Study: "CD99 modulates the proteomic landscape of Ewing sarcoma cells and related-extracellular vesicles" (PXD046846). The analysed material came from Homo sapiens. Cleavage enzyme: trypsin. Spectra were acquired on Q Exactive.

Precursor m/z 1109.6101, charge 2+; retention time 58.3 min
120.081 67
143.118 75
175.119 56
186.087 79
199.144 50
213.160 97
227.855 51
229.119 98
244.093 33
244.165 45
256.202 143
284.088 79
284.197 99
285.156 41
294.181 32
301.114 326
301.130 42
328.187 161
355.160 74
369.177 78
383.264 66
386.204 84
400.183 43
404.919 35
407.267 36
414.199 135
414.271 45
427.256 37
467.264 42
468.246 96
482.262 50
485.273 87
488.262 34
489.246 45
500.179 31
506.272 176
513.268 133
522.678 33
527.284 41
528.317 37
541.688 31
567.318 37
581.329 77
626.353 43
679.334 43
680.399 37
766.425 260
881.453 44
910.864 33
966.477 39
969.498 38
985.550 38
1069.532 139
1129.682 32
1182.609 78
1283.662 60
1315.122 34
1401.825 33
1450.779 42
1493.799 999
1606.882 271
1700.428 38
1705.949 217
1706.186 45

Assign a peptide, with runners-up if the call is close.
GQDLVVLPLTITSDFIPSFR
Confidence: 0.99

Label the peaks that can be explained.
120.081 -> immonium F, 175.119 -> y1, 186.087 -> b2, 199.144 -> int VV, 213.160 -> int LV, 229.119 -> int DL, 244.093 -> int QD, 284.088 -> b3-NH3, 301.114 -> b3, 328.187 -> int DLV, 386.204 -> a4, 414.199 -> b4, 427.256 -> int DLVV, 485.273 -> a5, 488.262 -> y4-H2O, 489.246 -> y4-NH3, 506.272 -> y4, 513.268 -> b5, 766.425 -> y6, 881.453 -> y7, 1069.532 -> y9, 1182.609 -> y10, 1283.662 -> y11, 1493.799 -> y13, 1606.882 -> y14, 1705.949 -> y15